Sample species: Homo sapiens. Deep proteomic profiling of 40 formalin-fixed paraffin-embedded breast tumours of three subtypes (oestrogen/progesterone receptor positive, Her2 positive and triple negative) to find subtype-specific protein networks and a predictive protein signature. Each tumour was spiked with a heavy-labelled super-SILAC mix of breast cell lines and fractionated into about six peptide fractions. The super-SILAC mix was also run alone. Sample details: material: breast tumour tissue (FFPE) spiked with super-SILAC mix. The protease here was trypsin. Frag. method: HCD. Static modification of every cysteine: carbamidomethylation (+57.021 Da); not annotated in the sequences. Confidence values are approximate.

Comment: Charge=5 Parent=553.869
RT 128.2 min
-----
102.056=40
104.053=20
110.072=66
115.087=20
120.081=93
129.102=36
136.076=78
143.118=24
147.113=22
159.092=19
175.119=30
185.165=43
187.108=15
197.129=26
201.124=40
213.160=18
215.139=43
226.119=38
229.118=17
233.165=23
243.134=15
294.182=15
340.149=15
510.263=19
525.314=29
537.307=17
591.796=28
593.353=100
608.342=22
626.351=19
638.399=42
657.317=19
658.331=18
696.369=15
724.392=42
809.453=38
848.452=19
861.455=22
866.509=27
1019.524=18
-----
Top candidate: APLTATAPQLDDEEMYSAHMPAHLR
Estimated confidence: 0.90
PTMs: none | Intensity explained: 56% | Bond coverage: 8 of 24 | Species: Homo sapiens | Neutral mass: 2764.309 Da | Residues whose order the peaks leave open: A1-A7, P8-E14, S17-A18, P21-L24
Assignments: 175.119: y1, 593.353: y5, 724.392: y6, 861.455: y7, 1019.524: y9, 510.263: y9++, 591.796: y10++, 657.317: y11++, 626.351: b7, 537.307: b6-H2O, 608.342: b7-H2O, 197.129: internal-LT-H2O, 201.124: internal-LD-CO, 215.139: internal-LT, 226.119: internal-PQ, 229.118: internal-LD, 102.056: imm E, 104.053: imm M, 110.072: imm H, 136.076: imm Y